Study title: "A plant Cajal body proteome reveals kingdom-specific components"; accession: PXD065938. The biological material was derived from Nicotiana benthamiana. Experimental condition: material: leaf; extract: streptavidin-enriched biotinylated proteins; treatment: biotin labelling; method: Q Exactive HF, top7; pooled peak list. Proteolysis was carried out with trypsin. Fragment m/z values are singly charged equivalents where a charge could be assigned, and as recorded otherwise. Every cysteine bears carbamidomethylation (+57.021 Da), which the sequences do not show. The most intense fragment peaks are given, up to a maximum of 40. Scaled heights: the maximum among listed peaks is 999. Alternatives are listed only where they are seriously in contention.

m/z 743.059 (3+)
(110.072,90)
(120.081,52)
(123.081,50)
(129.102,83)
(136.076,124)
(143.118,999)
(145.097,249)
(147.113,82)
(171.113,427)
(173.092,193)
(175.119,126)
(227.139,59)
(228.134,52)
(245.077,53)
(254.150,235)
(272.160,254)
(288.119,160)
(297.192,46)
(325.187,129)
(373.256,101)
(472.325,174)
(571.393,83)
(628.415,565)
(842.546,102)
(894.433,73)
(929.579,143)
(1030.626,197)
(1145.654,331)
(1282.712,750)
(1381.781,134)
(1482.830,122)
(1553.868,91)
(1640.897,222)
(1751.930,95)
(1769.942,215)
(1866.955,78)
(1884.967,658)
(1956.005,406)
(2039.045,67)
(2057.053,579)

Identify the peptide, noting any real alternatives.
GITADESATVHDTSTLGVVVVR
Match confidence: 99%
Could also be: n/a

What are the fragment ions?
143.12: a2
1282.71: y12
1884.97: y18
2057.05: y20
628.42: y6
171.11: b2
1956.01: y19
1145.65: y11
272.16: b3
145.10: int TA-CO
254.15: b3-H2O
1640.90: y16
1769.94: y17
1030.63: y10
173.09: int TA
472.33: y4
288.12: int TAD
929.58: y9
1381.78: y13
325.19: b4-H2O
175.12: y1
1482.83: y14
842.55: y8
373.26: y3
1751.93: y17-H2O
1553.87: y15
110.07: immonium H
571.39: y5
1866.96: y18-H2O
2039.05: y20-H2O
245.08: int DE

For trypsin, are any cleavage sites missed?
It has none.

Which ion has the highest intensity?
m/z 143.118: a2, the first 2 residues (GI), charge 1+, minus CO.

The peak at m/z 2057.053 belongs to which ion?
m/z 2057.053 is due to y20, that is, the last 20 residues (TADESATVHDTSTLGVVVVR), charge 1+.